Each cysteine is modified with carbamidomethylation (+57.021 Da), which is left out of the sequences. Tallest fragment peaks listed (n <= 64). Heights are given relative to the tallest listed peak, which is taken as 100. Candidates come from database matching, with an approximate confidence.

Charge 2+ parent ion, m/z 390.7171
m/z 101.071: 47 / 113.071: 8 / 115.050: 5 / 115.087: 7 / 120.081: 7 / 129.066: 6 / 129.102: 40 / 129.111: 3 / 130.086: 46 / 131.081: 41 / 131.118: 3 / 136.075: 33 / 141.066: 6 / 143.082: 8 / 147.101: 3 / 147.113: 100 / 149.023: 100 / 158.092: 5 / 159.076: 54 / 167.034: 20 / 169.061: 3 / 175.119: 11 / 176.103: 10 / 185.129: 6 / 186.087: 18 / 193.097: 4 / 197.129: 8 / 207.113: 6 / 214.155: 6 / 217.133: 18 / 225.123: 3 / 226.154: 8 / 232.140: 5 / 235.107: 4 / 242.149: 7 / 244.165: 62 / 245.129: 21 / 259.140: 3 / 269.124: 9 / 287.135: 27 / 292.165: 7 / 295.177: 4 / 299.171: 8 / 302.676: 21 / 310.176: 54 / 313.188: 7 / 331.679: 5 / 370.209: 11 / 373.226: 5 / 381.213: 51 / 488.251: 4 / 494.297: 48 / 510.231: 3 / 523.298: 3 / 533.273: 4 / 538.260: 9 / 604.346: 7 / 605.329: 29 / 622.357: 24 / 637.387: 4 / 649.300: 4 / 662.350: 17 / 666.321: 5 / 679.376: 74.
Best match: TGQIAYK, firm
Modifications: none
Matched intensity: 67%
Backbone bonds with an ion: 6 of 6
Measured neutral mass: 779.420 Da
Peak assignments: {"101.071": "imm Q", "129.102": "y1-H2O", "130.086": "y1-NH3", "131.081": "a2", "136.075": "imm Y", "141.066": "b2-H2O", "147.113": "y1", "158.092": "GQ-CO internal", "159.076": "b2", "185.129": "IA internal", "186.087": "GQ internal", "207.113": "AY-CO internal", "214.155": "QI-CO internal", "235.107": "AY internal", "242.149": "QI internal", "259.140": "a3", "269.124": "b3-H2O", "287.135": "b3", "292.165": "y2-H2O", "299.171": "GQI internal", "310.176": "y2", "313.188": "QIA internal", "331.679": "y6-NH3++", "370.209": "GQIA internal", "381.213": "y3", "494.297": "y4", "605.329": "y5-NH3", "622.357": "y5", "662.350": "y6-NH3", "679.376": "y6"}

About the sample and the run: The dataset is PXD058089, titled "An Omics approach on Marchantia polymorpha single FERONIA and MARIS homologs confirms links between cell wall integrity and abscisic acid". The sample was obtained from Marchantia polymorpha. The sample: run type: fraction series; material: thallus with rhizoids; pooled conditions: Tak-1, Tak-2, Mpfer-1, Mpmri-1; extract: strong cation exchange fractionation; fraction: SCX fraction 5. The protein sample was treated with trypsin for digestion. Run on Q Exactive Plus, fragmented with HCD.